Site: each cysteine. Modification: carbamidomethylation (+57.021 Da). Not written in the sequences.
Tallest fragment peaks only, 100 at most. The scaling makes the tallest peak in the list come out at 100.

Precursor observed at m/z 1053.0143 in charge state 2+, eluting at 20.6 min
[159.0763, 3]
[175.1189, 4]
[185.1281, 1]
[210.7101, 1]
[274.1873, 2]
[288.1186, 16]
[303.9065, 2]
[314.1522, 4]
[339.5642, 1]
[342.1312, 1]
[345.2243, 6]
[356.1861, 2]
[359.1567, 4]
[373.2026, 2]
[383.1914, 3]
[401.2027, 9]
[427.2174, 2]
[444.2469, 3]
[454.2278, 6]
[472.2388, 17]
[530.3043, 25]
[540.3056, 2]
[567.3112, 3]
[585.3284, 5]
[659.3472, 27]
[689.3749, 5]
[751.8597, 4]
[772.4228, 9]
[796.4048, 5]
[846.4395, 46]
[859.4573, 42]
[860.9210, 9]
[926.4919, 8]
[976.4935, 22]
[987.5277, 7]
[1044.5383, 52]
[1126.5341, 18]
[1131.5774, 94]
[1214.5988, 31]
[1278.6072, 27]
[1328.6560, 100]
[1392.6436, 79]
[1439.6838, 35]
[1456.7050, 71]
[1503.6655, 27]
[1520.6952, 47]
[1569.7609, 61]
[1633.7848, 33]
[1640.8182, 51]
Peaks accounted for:
| m/z | ion |
|---|---|
| 175.1189 | y1+ |
| 274.1873 | y2+ |
| 345.2243 | y3+ |
| 530.3043 | y5+ |
| 659.3472 | y6+ |
| 772.4228 | y7+ |
| 859.4573 | y8+ |
| 987.5277 | y9+ |
| 1044.5383 | y10+ |
| 1131.5774 | y11+ |
| 1278.6072 | y12+ |
| 1392.6436 | y13+ |
| 1520.6952 | y14+ |
| 1633.7848 | y15+ |
| 159.0763 | b2+ |
| 288.1186 | b3+ |
| 401.2027 | b4+ |
| 472.2388 | b5+ |
| 585.3284 | b6+ |
| 1328.6560 | y13-CH4SO+ |
| 1456.7050 | y14-CH4SO+ |
| 1503.6655 | y14-NH3+ |
| 751.8597 | y14-H2O++ |
| 383.1914 | b4-H2O+ |
| 454.2278 | b5-H2O+ |
| 567.3112 | b6-H2O+ |
| 444.2469 | a5+ |
| 185.1281 | int. IA |
Top hit: SAEIALQNM[Oxidation]SGQSIEGQAVR
P(correct): 99%
Modifications: oxidation on M9; Mass error: -3.7 ppm; Share of listed intensity explained: 70%; Cleavages seen: 17 of 19; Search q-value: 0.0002

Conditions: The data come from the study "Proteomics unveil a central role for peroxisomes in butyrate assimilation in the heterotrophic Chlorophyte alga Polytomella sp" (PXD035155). The sample material stems from Polytomella sp. SAG 198.80. Recorded for this sample: strain: SAG 198.80; material: cells; medium: HAP medium with acetate (1 gC/L); time: exponential growth phase. The digesting enzyme was trypsin. Instrument of acquisition: Q Exactive HF.